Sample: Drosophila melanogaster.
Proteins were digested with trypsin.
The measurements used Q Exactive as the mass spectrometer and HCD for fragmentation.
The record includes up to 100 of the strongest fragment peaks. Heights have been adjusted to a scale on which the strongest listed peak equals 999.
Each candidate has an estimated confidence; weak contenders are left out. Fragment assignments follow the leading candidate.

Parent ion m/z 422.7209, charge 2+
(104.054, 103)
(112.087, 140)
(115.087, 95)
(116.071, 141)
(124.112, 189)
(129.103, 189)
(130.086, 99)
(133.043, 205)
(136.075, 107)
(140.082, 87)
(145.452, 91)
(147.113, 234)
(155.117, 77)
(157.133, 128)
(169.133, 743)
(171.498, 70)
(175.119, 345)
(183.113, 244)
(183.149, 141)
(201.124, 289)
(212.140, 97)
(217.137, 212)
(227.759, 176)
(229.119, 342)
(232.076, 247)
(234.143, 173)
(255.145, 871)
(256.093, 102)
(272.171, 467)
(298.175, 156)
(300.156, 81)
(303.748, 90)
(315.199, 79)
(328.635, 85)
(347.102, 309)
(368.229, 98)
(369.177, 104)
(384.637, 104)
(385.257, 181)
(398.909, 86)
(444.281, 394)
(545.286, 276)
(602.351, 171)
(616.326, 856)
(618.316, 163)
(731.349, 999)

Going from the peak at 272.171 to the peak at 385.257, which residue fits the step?
Spacing 113.086 -> leucine or isoleucine (L/I), residue mass 113.084.

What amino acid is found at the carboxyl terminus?
Arginine [R].

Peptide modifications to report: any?
Modified: yes (carbamidomethylation on C4).

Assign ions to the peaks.
112.087 = imm. R-NH3, 133.043 = imm. C(cam), 175.119 = y1, 201.124 = a2, 229.119 = b2, 232.076 = AC(+57.02) internal, 255.145 = y2-NH3, 272.171 = y2, 300.156 = b3, 347.102 = DAC(+57.02) internal, 368.229 = y3-NH3, 385.257 = y3, 545.286 = y4, 616.326 = y5, 731.349 = y6

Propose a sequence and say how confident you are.
IDAC(+57.02)LPR (0.99)

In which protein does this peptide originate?
fumarate hydratase (Fum1, Q8SXM1), residues 247 to 253.